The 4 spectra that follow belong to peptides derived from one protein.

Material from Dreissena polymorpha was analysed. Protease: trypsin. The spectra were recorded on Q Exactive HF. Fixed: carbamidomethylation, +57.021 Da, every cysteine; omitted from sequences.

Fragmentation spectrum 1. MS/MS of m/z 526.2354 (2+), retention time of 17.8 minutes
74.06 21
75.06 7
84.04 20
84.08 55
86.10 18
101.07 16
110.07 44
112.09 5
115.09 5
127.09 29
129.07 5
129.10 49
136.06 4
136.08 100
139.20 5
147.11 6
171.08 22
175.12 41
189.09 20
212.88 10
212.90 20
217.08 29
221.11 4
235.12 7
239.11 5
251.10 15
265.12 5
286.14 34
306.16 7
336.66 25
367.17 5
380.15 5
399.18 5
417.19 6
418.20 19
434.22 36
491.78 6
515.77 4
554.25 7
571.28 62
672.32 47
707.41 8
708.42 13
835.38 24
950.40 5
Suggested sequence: TDYTHQMR (prob. 0.99)
Assigned peaks: 74.06: a1, 84.04: imm(Q-NH3), 101.07: imm(Q), 110.07: imm(H), 112.09: imm(R-NH3), 136.08: imm(Y), 175.12: y1, 189.09: a2, 217.08: b2, 239.11: internal TH, 265.12: internal YT, 286.14: y4^2, 306.16: y2, 336.66: y5^2, 380.15: b3, 417.19: y3-NH3, 418.20: y6^2, 434.22: y3, 554.25: y4-NH3, 571.28: y4, 672.32: y5, 835.38: y6, 950.40: y7

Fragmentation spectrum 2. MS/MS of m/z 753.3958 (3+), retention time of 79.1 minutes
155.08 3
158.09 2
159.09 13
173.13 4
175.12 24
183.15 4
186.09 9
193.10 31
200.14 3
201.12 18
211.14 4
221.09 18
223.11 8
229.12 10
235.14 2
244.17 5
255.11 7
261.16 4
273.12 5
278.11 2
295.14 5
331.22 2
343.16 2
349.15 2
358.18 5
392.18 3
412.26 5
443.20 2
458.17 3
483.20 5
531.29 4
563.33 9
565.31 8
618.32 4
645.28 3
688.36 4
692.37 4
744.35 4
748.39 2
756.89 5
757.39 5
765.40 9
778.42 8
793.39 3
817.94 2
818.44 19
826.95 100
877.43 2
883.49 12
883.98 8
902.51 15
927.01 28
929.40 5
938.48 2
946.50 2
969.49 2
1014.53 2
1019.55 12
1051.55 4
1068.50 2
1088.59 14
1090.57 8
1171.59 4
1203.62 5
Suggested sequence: GYGQSIPPVRDWPLEFLQR (prob. 0.99)
Assigned peaks: 158.09: y1-NH3, 159.09: imm(W), 173.13: internal SI-CO, 175.12: y1, 183.15: internal IP-CO, 186.09: internal GQ, 193.10: a2, 201.12: internal SI, 211.14: internal IP, 221.09: b2, 255.11: internal GQS-H2O, 261.16: internal FL, 273.12: internal GQS, 278.11: b3, 349.15: internal YGQ, 563.33: y4, 565.31: internal PPVRD, 692.37: y5, 778.42: y12^2, 817.94: y13-H2O^2, 818.44: y13-NH3^2, 826.95: y13^2, 883.49: y14^2, 902.51: y7, 927.01: y15^2, 969.49: b17-H2O^2, 1019.55: y17^2, 1088.59: y8, 1203.62: y9

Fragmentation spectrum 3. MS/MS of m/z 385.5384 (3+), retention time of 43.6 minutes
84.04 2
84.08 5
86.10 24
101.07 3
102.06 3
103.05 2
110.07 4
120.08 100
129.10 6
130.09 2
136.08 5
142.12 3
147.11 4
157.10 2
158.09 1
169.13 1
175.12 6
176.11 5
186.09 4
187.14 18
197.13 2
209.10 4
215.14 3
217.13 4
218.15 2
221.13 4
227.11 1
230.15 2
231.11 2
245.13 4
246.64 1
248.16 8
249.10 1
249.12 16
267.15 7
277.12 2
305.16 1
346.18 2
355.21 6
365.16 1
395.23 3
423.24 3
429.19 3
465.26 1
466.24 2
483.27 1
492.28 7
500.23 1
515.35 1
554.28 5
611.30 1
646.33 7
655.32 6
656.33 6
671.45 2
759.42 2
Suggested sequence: FFTLYQHAK (prob. 0.90); else FTFLYQHAK (prob. 0.10)
Assigned peaks (top candidate): 84.04: imm(Q-NH3), 84.08: imm(K-NH3), 86.10: imm(L/I), 101.07: imm(Q), 110.07: imm(H), 120.08: imm(F), 129.10: y1-H2O, 130.09: y1-NH3, 136.08: imm(Y), 147.11: y1, 187.14: internal TL-CO, 197.13: internal TL-H2O, 209.10: internal HA, 215.14: internal TL, 218.15: y2, 221.13: internal FT-CO, 231.11: internal FT-H2O, 249.12: internal FT, 267.15: a2, 355.21: y3, 429.19: internal YQH, 466.24: y4-NH3, 483.27: y4, 500.23: internal YQHA, 646.33: y5, 759.42: y6

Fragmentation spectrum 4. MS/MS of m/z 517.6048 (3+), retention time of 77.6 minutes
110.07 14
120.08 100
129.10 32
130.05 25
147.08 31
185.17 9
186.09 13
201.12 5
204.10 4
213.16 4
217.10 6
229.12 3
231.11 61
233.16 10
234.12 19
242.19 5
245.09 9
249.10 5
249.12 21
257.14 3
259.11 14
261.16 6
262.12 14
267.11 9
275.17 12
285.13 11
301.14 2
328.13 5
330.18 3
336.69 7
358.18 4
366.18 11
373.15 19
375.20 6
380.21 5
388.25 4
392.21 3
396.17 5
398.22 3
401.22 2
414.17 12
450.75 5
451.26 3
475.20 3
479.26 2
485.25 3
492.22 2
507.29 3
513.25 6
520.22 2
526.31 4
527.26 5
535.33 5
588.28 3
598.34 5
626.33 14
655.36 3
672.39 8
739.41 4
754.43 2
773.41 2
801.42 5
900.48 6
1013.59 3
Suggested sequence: EFNFLVEHFLKQ (prob. 0.99)
Assigned peaks: 110.07: imm(H), 120.08: imm(F), 130.05: y1-NH3, 147.08: y1, 185.17: internal LV-CO, 201.12: internal VE-CO, 213.16: internal LV, 229.12: internal VE, 233.16: internal FL-CO, 234.12: internal FN-CO, 242.19: internal LK, 249.10: internal EH-H2O, 249.12: a2, 257.14: internal HF-CO, 259.11: b2-H2O, 261.16: internal FL, 262.12: internal FN, 267.11: internal EH, 275.17: y2, 285.13: internal HF, 336.69: y5^2, 366.18: internal VEH, 373.15: b3-H2O, 375.20: internal NFL, 388.25: y3, 392.21: y6-H2O^2, 396.17: internal EHF-H2O, 398.22: internal HFL, 401.22: y6^2, 414.17: internal EHF, 450.75: y7^2, 479.26: internal LVEH, 507.29: y8^2, 513.25: internal VEHF, 520.22: b4-H2O, 526.31: internal HFLK, 527.26: internal EHFL, 535.33: y4, 655.36: y5-NH3, 672.39: y5, 801.42: y6, 900.48: y7

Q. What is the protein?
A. AB hydrolase-1 domain-containing protein (DPMN_170270, A0A9D4IEF1).

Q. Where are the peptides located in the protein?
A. FFTLYQHAK (34-42), TDYTHQMR (90-97), GYGQSIPPVRDWPLEFLQR (113-131), EFNFLVEHFLKQ (296-307).

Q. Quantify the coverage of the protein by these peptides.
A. covered=48; length=307 residues; coverage=16%